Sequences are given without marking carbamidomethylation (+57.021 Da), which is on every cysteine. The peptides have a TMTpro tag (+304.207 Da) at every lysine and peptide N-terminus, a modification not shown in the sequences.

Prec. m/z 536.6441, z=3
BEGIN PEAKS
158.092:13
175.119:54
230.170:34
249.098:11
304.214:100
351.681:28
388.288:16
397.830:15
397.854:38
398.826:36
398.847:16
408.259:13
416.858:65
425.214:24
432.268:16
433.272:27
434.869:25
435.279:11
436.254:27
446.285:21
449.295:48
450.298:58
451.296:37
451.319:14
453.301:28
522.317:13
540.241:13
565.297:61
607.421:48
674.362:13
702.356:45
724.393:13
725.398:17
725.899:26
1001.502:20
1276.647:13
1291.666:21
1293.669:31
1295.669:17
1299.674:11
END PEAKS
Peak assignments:
y1-NH3: 158.092
y1: 175.119
y2++: 304.214
b3++: 351.681
a1: 408.259
b1: 436.254
y6++: 522.317
b2: 565.297
y2: 607.421
a3: 674.362
b3: 702.356
b6: 1001.502
Suggested sequence: MEHIADKR
Probability correct: 98%
Competing matches: none found
Calculated monoisotopic mass: 1606.9110 Da
Bond coverage: 5 of 7
Source protein: ATP-sensitive inward rectifier potassium channel 10 (Kcnj10, P49655)
Residues: 41-48
Protein's organism: Rattus norvegicus
Observed mass: 1606.910 Da

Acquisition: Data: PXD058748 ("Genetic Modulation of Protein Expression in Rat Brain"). The origin of the sample is Rattus norvegicus. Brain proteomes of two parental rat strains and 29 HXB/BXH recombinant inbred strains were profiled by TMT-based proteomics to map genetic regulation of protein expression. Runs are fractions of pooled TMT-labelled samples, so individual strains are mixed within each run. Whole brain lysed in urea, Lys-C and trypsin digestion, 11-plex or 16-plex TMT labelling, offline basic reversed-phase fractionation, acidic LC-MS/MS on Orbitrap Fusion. Sample conditions: material: whole brain. The protease here was trypsin. The instrument was Orbitrap Fusion, and the fragmentation method was HCD.